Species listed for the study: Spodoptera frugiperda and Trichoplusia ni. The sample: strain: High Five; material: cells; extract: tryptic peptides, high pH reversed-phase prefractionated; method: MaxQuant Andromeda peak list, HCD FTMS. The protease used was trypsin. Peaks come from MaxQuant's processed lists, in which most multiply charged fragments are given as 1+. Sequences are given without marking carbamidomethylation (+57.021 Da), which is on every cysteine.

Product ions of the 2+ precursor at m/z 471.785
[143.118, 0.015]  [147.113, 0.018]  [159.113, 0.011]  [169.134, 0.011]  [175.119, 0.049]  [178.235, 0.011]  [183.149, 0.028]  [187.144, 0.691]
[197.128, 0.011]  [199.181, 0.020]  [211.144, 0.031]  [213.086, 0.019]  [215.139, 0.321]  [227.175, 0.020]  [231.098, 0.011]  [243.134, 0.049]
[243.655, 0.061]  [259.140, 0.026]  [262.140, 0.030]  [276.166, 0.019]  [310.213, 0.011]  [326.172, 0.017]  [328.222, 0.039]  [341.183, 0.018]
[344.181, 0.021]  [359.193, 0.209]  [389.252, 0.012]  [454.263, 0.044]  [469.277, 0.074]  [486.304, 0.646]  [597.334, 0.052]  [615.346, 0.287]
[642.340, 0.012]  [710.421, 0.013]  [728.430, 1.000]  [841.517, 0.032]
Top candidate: TLLEPLTR (prob. 99%)
Modifications: none; Elemental formula: C42H75N11O13; Monoisotopic mass: 941.5546 Da; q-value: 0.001
What each peak is: {"y1": 175.12, "int PL-CO": 183.15, "a2": 187.14, "b2-H2O": 197.13, "int LL-CO": 199.18, "int PL": 211.14, "b2": 215.14, "int LL": 227.18, "int LE": 243.13, "y4^2+": 243.66, "y2-NH3": 259.14, "y2": 276.17, "b3-H2O": 310.21, "b3": 328.22, "y3": 389.25, "y4-NH3": 469.28, "y4": 486.30, "y5-H2O": 597.33, "y5": 615.35, "y6-H2O": 710.42, "y6": 728.43, "y7": 841.52}